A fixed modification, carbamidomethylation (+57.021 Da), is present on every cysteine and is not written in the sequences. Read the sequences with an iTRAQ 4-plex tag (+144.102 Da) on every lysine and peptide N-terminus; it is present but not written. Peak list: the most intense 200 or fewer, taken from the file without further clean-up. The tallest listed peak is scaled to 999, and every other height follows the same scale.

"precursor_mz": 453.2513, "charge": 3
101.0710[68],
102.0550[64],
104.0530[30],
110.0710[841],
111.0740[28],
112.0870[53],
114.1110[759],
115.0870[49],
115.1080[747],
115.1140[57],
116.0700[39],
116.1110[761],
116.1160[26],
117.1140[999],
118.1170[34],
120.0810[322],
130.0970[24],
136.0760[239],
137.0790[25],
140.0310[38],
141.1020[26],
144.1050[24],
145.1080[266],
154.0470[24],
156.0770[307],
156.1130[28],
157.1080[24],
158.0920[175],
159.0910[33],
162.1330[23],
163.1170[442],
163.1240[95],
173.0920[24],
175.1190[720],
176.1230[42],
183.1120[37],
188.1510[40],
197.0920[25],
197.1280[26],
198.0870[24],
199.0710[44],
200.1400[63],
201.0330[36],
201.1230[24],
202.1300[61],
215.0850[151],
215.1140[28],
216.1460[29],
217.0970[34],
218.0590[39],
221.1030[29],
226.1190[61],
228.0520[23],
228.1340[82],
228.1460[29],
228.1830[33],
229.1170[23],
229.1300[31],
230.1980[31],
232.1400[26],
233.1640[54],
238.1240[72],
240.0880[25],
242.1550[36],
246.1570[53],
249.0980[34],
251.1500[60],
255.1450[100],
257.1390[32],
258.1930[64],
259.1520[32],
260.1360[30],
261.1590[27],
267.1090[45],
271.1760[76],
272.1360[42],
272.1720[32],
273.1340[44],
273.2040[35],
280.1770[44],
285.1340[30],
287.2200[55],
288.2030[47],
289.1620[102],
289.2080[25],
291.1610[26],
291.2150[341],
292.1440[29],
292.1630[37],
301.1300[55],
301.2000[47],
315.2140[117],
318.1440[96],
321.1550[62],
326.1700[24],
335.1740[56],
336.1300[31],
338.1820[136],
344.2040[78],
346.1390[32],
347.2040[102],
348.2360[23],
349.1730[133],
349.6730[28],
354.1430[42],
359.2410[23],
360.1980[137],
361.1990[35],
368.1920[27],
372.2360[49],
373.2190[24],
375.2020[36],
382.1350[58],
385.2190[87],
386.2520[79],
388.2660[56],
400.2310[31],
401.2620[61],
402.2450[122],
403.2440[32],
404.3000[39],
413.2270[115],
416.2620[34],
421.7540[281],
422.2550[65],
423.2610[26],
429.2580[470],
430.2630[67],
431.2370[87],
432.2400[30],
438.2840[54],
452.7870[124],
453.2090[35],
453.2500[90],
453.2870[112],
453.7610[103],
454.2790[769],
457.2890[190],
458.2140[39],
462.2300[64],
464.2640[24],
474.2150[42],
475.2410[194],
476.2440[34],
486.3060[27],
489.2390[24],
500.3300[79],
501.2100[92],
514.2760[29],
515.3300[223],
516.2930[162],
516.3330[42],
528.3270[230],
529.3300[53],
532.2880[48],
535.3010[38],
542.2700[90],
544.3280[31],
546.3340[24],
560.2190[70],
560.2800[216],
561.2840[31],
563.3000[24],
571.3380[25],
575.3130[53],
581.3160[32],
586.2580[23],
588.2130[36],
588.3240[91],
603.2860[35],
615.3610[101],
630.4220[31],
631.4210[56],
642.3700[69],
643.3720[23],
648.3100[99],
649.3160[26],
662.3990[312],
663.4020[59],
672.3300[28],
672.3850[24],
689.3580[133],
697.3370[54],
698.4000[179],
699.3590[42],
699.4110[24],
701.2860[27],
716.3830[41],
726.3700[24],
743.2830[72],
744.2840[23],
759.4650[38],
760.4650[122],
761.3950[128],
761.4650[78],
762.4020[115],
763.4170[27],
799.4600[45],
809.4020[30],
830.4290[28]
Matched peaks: 101.0710 -> Imm-Q | 110.0710 -> Imm-H | 111.0740 -> Imm-H M+1 | 112.0870 -> Imm-R-NH3 | 114.1110 -> reporter ion | 115.1080 -> reporter ion | 115.1140 -> reporter ion | 116.1110 -> reporter ion | 116.1160 -> reporter ion | 117.1140 -> reporter ion | 118.1170 -> reporter ion M+1 | 136.0760 -> Imm-Y | 137.0790 -> Imm-Y M+1 | 145.1080 -> intact tag | 157.1080 -> y1-H2O+ | 158.0920 -> y1-NH3+ | 175.1190 -> y1+ | 176.1230 -> y1+ M+1 | 202.1300 -> b1+ | 238.1240 -> y3++ | 287.2200 -> a2+ | 315.2140 -> b2+ | 321.1550 -> y2-NH3+ | 338.1820 -> y2+ | 401.2620 -> a3+ | 429.2580 -> b3+ | 430.2630 -> b3+ M+1 | 453.2500 -> prec+++ | 458.2140 -> y3-NH3+ | 475.2410 -> y3+ | 476.2440 -> y3+ M+1 | 500.3300 -> a4+ | 528.3270 -> b4+ | 529.3300 -> b4+ M+1 | 542.2700 -> int(QLHY) | 588.3240 -> y4+ | 642.3700 -> b5+ | 643.3720 -> b5+ M+1 | 699.3590 -> y5-NH3+ | 716.3830 -> y5+ | 830.4290 -> y6+
Match: GINVNQLHYR, probability 99%
Mods: only the fixed ones; Chemical formula: C57[13C]3H96N19[15N]O16; Calculated mass: 1356.7384 Da; Share of listed intensity explained: 42%; Cleavages seen: 9 of 9

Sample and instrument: The origin of the sample is Mus musculus. Sample details: material: sperm; itraq mix: Cmtm4 knockout and wild type. For digestion, trypsin was used. These spectra were measured on Q Exactive.